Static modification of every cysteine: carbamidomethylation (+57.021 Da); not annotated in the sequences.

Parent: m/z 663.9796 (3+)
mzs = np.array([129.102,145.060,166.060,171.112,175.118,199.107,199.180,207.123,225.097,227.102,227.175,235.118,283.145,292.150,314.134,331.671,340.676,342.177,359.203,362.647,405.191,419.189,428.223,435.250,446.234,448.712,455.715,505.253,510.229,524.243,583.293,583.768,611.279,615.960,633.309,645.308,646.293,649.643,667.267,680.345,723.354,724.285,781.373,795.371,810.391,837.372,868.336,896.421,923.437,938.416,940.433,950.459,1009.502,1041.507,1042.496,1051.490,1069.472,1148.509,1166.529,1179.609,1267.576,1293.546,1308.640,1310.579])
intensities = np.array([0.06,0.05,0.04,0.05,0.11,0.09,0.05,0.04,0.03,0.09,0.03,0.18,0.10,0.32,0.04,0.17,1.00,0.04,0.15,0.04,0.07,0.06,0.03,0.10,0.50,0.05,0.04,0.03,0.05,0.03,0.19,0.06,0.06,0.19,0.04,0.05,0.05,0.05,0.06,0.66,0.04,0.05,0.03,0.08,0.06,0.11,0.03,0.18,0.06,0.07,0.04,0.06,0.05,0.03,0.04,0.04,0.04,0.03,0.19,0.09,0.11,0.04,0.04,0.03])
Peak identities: [(175.118, "y1"), (359.203, "y3"), (446.234, "y4"), (583.293, "y5"), (292.150, "y5++"), (680.345, "y6"), (340.676, "y6++"), (795.371, "y7"), (896.421, "y8"), (448.712, "y8++"), (1009.502, "y9"), (505.253, "y9++"), (1179.609, "y11"), (1308.640, "y12"), (723.354, "y13++"), (810.391, "y15++"), (923.437, "y17++"), (615.960, "y17+++"), (145.060, "b1"), (868.336, "b8"), (1310.579, "b12"), (342.177, "y3-NH3"), (428.223, "y4-H2O"), (283.145, "y5-H2O++"), (331.671, "y6-H2O++"), (171.112, "GL internal"), (199.107, "PE-CO internal"), (199.180, "LI-CO internal"), (207.123, "PH-CO internal"), (225.097, "SH internal"), (227.102, "PE internal"), (227.175, "LI internal"), (235.118, "PH internal"), (314.134, "PES internal"), (667.267, "PESSHE internal")]
Candidate: (+43.01)-TPESSHEGLITDPHSPSR
Match probability: 99%
Molecular formula: C82H128N26O32; Error: -0.9 ppm; Explained intensity: 75%; Protein: Endothelin-converting enzyme 1 (ECE1, P42892); Protein positions: 719-736; Organism: Homo sapiens

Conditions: Source organism: Homo sapiens. Sample details: clinical group: histologically normal; time: fetal; material: testis; extract: basic reversed-phase peptide fractionation; method: basic reversed-phase fractionation, LTQ Orbitrap Elite; fraction: 10. The peptides come from proteins digested with trypsin. The technique used to fragment the peptides was HCD.